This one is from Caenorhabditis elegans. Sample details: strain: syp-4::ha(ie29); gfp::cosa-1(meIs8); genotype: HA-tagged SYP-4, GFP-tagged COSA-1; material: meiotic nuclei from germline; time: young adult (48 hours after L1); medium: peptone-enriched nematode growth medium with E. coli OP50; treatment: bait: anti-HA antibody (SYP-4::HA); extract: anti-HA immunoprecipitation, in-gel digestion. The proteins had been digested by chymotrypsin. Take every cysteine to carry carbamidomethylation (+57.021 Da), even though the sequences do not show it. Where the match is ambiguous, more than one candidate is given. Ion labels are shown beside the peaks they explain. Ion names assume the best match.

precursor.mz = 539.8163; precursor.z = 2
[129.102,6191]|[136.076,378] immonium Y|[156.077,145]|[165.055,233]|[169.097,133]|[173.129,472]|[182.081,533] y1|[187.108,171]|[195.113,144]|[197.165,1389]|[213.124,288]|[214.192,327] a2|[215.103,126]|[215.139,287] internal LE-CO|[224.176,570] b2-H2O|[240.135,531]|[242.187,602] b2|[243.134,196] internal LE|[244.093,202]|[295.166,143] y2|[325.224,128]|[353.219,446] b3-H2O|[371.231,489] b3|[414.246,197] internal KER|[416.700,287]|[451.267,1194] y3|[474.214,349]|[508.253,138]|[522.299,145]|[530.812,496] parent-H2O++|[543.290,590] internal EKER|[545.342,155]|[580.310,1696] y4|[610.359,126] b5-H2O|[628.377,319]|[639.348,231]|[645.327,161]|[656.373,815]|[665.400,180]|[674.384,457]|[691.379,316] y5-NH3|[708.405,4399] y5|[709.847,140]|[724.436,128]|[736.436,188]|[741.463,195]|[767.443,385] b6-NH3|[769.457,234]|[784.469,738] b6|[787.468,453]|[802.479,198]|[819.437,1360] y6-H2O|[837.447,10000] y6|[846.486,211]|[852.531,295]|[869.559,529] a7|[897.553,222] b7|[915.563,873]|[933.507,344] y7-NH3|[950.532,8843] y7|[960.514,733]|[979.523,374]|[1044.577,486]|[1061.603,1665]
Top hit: KLEKERIY
Assignment confidence: 99%
PTMs: none
Error: -0.2 ppm
Explained intensity: 64%
Backbone bonds with an ion: 7 of 7
Organism: Caenorhabditis elegans
Neutral mass: 1077.618 Da
Peptide ends: one end was not made by the enzyme
Order not fixed by the main ion series: none